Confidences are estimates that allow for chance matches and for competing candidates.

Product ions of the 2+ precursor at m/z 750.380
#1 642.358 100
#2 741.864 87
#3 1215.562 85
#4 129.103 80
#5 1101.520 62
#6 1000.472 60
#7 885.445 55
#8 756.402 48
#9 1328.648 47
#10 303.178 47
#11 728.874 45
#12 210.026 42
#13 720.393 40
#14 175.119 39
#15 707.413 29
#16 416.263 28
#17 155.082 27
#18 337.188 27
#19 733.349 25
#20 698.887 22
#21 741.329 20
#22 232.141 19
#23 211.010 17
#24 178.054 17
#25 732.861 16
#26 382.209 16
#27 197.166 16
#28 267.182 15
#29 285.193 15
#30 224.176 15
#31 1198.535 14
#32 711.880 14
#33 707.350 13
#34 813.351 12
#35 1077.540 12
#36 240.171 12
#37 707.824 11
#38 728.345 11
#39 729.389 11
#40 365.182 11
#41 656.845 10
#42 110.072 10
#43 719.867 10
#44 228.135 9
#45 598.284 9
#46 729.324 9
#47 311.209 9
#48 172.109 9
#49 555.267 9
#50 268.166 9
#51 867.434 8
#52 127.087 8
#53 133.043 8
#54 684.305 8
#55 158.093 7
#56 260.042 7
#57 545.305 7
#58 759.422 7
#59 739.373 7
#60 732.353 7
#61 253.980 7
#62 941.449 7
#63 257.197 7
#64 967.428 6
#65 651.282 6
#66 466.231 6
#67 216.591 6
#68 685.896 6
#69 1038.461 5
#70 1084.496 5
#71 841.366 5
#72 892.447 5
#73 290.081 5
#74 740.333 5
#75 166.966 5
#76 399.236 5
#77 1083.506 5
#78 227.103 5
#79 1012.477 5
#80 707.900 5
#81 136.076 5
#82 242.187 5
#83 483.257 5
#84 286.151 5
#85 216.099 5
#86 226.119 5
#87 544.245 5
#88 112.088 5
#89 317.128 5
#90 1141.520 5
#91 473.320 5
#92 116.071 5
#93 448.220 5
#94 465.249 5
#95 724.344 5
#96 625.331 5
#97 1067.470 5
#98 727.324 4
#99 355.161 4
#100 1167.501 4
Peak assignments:
y1	175.119
y2	232.141
y3	303.178
y4	416.263
y5	545.305
y6	642.358
y7	756.402
y8	885.445
y9	1000.472
y10	1101.520
y11	1215.562
y12	1328.648
b1	172.109
b2	285.193
b3	399.236
b9	1084.496
y1-NH3	158.093
y3-NH3	286.151
y6-NH3	625.331
y7-NH3	739.373
y8-H2O	867.434
y10-H2O	1083.506
y11-NH3	1198.535
b2-H2O	267.182
b2-NH3	268.166
b3-NH3	382.209
b4-NH3	483.257
b5-NH3	598.284
b6-NH3	727.324
b7-NH3	841.366
b9-NH3	1067.470
a2	257.197
precursor-NH3^2+	741.864
internal NT	216.099
internal PE	227.103
internal LN	228.135
imm R-NH3	112.088
Ranking:
1. (carb)-KLNTDENPEIAGR	0.90
Mods: carbamylation on the N-terminus
Calculated monoisotopic mass: 1498.7376 Da
Share of listed intensity explained: 53%
Cleavages seen: 12 of 12
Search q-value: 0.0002
Source protein: Thioredoxin (trxA, A0A0S4KWN0)
Position in protein: 58-70
Protein's organism: Candidatus Nitrospira
Observed mass: 1498.745 Da
Order taken from the database: none

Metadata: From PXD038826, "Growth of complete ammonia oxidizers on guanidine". Species of origin: Candidatus Nitrospira inopinata. For digestion, trypsin was used. Acquisition details: instrument Q Exactive HF, fragmentation HCD.